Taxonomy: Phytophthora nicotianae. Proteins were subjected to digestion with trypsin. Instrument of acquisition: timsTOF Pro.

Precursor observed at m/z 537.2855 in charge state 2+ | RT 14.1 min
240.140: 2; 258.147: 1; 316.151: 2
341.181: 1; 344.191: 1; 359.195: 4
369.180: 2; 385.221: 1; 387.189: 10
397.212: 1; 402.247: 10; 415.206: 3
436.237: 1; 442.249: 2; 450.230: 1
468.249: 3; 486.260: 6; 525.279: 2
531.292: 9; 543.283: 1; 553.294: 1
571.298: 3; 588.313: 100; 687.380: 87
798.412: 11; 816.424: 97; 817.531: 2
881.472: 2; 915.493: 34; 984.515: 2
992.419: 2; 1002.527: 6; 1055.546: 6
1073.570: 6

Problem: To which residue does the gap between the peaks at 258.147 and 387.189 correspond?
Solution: Delta = 129.042; match: glutamate (E) (residue mass 129.043).

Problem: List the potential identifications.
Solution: ASVEVGEGGLR, near certain

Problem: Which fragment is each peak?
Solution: 588.31 (y6) | 816.42 (y8) | 687.38 (y7) | 915.49 (y9) | 798.41 (y8-H2O) | 402.25 (y4) | 387.19 (b4) | 531.29 (y5) | 1073.57 (precursor) | 486.26 (b5) | 1002.53 (y10) | 359.20 (a4) | 468.25 (b5-H2O) | 369.18 (b4-H2O) | 984.52 (y10-H2O) | 316.15 (int SVE) | 344.19 (y7 2+) | 258.15 (b3) | 543.28 (b6) | 385.22 (y4-NH3)

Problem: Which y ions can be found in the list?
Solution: y4, y5, y6, y7, y8, y9 and y10.

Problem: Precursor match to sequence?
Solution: Taking 537.2829 as the calculated m/z, the error equals +4.8 ppm.

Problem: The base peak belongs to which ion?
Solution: That peak, m/z 588.313, is y6: the last 6 residues (GEGGLR), charge 1+.

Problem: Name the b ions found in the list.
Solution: b3, b4, b5 and b6.